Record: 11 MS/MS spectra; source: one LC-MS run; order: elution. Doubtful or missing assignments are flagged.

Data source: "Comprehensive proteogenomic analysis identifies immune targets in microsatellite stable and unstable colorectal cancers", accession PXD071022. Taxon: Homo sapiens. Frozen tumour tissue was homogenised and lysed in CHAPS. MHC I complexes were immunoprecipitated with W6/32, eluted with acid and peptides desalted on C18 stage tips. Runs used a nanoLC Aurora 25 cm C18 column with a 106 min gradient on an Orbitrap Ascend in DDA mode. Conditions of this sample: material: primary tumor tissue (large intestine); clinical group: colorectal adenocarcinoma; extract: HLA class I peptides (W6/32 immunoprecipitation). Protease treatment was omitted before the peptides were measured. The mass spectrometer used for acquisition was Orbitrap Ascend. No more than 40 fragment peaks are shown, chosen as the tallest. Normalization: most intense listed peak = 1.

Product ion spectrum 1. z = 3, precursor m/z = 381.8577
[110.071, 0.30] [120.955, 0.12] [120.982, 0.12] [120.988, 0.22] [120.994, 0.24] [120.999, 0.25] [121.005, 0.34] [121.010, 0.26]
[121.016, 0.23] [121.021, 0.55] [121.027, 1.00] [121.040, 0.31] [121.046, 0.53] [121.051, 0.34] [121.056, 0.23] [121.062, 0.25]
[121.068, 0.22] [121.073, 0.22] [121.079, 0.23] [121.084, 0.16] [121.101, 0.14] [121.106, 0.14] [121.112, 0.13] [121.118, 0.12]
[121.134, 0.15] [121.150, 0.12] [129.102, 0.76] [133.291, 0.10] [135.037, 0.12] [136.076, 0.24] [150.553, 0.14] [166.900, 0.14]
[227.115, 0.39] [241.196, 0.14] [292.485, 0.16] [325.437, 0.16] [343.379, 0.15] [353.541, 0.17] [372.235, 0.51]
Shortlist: no confident match

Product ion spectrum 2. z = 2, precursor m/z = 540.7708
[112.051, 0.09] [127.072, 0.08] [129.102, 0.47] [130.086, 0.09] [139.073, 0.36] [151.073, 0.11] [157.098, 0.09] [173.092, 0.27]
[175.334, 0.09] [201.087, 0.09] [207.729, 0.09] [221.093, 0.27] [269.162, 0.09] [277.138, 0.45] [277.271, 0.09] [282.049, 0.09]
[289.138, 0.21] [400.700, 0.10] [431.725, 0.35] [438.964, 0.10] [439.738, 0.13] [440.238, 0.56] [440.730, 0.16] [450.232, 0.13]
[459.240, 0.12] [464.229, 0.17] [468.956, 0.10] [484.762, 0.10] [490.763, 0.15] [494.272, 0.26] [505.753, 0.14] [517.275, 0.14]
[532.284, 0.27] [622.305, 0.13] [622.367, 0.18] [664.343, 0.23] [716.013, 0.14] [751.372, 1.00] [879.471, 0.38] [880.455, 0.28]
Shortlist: unknown

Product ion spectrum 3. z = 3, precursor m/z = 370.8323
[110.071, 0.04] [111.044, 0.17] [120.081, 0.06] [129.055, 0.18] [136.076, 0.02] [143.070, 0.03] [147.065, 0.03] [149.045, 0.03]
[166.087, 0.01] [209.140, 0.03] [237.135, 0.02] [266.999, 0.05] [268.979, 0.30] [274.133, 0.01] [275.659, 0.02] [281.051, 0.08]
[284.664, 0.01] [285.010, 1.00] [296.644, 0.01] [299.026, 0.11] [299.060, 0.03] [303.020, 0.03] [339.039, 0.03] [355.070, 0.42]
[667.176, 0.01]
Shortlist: no confident match

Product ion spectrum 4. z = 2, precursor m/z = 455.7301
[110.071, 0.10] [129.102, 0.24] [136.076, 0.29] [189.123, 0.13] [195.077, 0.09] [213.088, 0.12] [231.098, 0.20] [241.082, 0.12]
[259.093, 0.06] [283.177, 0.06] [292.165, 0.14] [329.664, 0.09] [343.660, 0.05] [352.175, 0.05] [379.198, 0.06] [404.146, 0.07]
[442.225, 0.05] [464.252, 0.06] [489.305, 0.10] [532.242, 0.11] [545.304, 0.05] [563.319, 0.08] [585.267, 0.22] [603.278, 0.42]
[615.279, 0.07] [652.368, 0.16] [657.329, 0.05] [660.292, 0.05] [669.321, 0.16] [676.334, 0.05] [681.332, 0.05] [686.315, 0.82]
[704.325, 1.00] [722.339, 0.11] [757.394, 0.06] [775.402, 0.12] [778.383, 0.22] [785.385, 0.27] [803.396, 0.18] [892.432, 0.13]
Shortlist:
1. EEYKATVA [75%]
2. anything else [25%]
Identified fragments:
[110.071, 0.10](none) [129.102, 0.24](none) [136.076, 0.29](Imm-Y) [189.123, 0.13](y2) [195.077, 0.09](none) [213.088, 0.12](none) [231.098, 0.20](a2) [241.082, 0.12](b2-H2O)
[259.093, 0.06](b2) [283.177, 0.06](none) [292.165, 0.14](int. YK) [329.664, 0.09](none) [343.660, 0.05](none) [352.175, 0.05](none) [379.198, 0.06](none) [404.146, 0.07](b3-H2O)
[442.225, 0.05](none) [464.252, 0.06](int. YKAT) [489.305, 0.10](y5) [532.242, 0.11](b4-H2O) [545.304, 0.05](none) [563.319, 0.08](none) [585.267, 0.22](none) [603.278, 0.42](b5-H2O)
[615.279, 0.07](none) [652.368, 0.16](y6) [657.329, 0.05](none) [660.292, 0.05](none) [669.321, 0.16](none) [676.334, 0.05](none) [681.332, 0.05](none) [686.315, 0.82](none)
[704.325, 1.00](b6-H2O) [722.339, 0.11](b6) [757.394, 0.06](none) [775.402, 0.12](none) [778.383, 0.22](none) [785.385, 0.27](none) [803.396, 0.18](b7-H2O) [892.432, 0.13](none)

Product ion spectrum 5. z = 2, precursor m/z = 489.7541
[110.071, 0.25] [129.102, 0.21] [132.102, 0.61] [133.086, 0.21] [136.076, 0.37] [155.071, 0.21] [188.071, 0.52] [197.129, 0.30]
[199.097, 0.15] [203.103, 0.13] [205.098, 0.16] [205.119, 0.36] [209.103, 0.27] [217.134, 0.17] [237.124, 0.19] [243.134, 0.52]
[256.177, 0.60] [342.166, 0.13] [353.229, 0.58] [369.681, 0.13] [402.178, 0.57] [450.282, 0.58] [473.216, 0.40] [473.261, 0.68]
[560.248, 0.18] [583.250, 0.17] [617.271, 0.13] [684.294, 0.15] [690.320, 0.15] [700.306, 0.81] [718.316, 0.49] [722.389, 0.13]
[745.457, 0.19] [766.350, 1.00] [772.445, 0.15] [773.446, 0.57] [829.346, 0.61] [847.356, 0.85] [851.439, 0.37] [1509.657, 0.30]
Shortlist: unknown

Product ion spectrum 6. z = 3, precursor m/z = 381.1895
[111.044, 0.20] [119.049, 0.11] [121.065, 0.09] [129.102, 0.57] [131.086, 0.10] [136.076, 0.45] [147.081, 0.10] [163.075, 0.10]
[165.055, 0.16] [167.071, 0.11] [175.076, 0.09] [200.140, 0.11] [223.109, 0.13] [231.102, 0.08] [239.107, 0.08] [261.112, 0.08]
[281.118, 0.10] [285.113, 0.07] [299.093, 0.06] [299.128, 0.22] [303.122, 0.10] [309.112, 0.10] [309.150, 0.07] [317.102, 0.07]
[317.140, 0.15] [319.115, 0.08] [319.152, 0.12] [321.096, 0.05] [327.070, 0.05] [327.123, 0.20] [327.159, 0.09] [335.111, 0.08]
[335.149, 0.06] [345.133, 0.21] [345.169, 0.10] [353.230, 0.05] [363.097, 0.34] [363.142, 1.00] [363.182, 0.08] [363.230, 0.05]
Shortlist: no reliable match

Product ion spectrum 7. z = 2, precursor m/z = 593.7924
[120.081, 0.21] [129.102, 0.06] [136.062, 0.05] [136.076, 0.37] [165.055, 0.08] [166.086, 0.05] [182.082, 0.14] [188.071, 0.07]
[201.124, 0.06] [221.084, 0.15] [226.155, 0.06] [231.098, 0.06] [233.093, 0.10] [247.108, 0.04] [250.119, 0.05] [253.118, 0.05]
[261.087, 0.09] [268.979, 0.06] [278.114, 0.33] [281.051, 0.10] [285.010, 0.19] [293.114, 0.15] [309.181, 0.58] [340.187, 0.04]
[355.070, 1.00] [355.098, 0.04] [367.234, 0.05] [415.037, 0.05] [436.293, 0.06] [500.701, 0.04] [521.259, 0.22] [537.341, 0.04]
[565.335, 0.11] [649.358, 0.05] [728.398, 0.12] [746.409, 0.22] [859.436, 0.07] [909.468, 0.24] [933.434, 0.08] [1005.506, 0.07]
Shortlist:
1. YNYPKPIEY [99%]
Identified fragments:
[120.081, 0.21](none) [129.102, 0.06](none) [136.062, 0.05](none) [136.076, 0.37](Imm-Y) [165.055, 0.08](none) [166.086, 0.05](none) [182.082, 0.14](y1) [188.071, 0.07](none)
[201.124, 0.06](none) [221.084, 0.15](none) [226.155, 0.06](none) [231.098, 0.06](none) [233.093, 0.10](none) [247.108, 0.04](none) [250.119, 0.05](a2) [253.118, 0.05](none)
[261.087, 0.09](b2-NH3) [268.979, 0.06](none) [278.114, 0.33](b2) [281.051, 0.10](none) [285.010, 0.19](none) [293.114, 0.15](y2-H2O) [309.181, 0.58](none) [340.187, 0.04](int. PIE)
[355.070, 1.00](none) [355.098, 0.04](none) [367.234, 0.05](none) [415.037, 0.05](none) [436.293, 0.06](int. PKPI) [500.701, 0.04](none) [521.259, 0.22](y4) [537.341, 0.04](none)
[565.335, 0.11](int. PKPIE) [649.358, 0.05](y5) [728.398, 0.12](y6-H2O) [746.409, 0.22](y6) [859.436, 0.07](b7-NH3) [909.468, 0.24](y7) [933.434, 0.08](none) [1005.506, 0.07](b8)

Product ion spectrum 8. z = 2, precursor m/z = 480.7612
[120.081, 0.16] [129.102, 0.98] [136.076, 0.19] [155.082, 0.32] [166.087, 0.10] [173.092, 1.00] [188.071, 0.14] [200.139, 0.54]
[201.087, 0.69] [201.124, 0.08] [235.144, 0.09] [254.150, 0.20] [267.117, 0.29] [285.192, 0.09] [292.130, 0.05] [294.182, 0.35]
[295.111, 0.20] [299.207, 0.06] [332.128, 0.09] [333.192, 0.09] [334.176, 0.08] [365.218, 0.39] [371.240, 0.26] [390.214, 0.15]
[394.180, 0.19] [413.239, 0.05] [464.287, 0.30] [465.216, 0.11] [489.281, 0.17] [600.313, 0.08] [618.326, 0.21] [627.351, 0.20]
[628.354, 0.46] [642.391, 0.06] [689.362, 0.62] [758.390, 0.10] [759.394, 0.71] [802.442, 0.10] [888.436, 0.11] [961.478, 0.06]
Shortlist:
1. GTIAEVGKW [99%]
Identified fragments:
[120.081, 0.16](none) [129.102, 0.98](none) [136.076, 0.19](none) [155.082, 0.32](none) [166.087, 0.10](none) [173.092, 1.00](none) [188.071, 0.14](none) [200.139, 0.54](none)
[201.087, 0.69](none) [201.124, 0.08](none) [235.144, 0.09](none) [254.150, 0.20](b3-H2O) [267.117, 0.29](none) [285.192, 0.09](none) [292.130, 0.05](none) [294.182, 0.35](none)
[295.111, 0.20](none) [299.207, 0.06](none) [332.128, 0.09](none) [333.192, 0.09](y2) [334.176, 0.08](none) [365.218, 0.39](none) [371.240, 0.26](none) [390.214, 0.15](y3)
[394.180, 0.19](none) [413.239, 0.05](none) [464.287, 0.30](none) [465.216, 0.11](none) [489.281, 0.17](y4) [600.313, 0.08](y5-H2O) [618.326, 0.21](y5) [627.351, 0.20](none)
[628.354, 0.46](none) [642.391, 0.06](none) [689.362, 0.62](y6) [758.390, 0.10](none) [759.394, 0.71](none) [802.442, 0.10](y7) [888.436, 0.11](none) [961.478, 0.06](none)
Further peaks fit a co-eluting peptide: AEMYVAKF, 2+, precursor 479.74. Ions: 166.09: y1; 201.09: b2; 294.18: y2; 332.13: b3; 365.22: y3; 464.29: y4; 627.35: y5; 758.39: y6

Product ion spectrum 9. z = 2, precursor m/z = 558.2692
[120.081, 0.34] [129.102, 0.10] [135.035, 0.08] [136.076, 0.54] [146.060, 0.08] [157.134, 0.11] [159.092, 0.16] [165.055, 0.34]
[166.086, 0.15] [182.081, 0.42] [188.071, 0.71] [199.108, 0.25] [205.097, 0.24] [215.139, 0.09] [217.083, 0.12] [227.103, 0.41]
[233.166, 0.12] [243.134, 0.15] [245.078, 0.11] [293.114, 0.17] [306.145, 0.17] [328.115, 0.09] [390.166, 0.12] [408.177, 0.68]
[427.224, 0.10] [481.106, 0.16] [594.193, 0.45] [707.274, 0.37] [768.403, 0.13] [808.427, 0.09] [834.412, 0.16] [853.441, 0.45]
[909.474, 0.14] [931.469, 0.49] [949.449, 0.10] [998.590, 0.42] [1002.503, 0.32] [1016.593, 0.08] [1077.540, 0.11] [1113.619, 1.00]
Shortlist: none found

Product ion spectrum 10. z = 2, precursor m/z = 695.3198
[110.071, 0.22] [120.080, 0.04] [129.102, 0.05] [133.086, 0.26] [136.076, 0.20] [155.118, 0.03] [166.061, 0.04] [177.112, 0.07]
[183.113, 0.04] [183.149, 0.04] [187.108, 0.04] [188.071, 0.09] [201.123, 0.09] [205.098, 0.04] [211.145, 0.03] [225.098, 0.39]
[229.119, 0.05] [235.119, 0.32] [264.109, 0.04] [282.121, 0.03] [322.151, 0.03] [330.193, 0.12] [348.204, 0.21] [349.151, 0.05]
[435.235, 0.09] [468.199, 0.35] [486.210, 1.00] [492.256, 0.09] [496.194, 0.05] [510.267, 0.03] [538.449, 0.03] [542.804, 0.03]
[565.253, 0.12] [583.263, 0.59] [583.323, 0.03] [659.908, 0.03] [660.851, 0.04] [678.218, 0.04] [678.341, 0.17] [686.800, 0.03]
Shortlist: unassigned

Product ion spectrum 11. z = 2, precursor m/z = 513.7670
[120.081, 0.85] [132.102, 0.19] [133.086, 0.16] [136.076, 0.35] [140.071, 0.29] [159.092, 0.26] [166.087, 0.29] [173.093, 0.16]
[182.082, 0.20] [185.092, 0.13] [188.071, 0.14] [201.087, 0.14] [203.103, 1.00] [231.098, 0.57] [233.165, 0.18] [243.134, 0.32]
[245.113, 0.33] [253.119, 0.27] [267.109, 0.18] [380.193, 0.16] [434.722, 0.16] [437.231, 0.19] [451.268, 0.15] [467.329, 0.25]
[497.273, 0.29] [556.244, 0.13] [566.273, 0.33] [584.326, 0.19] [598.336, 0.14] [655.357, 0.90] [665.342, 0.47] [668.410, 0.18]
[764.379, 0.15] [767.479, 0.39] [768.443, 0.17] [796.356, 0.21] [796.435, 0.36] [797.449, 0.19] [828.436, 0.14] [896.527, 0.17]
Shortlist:
1. EELGFLRY [95%]
Identified fragments:
[120.081, 0.85](Imm-F) [132.102, 0.19](none) [133.086, 0.16](none) [136.076, 0.35](Imm-Y) [140.071, 0.29](none) [159.092, 0.26](none) [166.087, 0.29](none) [173.093, 0.16](none)
[182.082, 0.20](y1) [185.092, 0.13](none) [188.071, 0.14](none) [201.087, 0.14](none) [203.103, 1.00](none) [231.098, 0.57](a2) [233.165, 0.18](none) [243.134, 0.32](none)
[245.113, 0.33](none) [253.119, 0.27](none) [267.109, 0.18](none) [380.193, 0.16](none) [434.722, 0.16](none) [437.231, 0.19](none) [451.268, 0.15](y3) [467.329, 0.25](none)
[497.273, 0.29](none) [556.244, 0.13](none) [566.273, 0.33](none) [584.326, 0.19](none) [598.336, 0.14](y4) [655.357, 0.90](y5) [665.342, 0.47](none) [668.410, 0.18](none)
[764.379, 0.15](none) [767.479, 0.39](none) [768.443, 0.17](y6) [796.356, 0.21](none) [796.435, 0.36](none) [797.449, 0.19](none) [828.436, 0.14](none) [896.527, 0.17](none)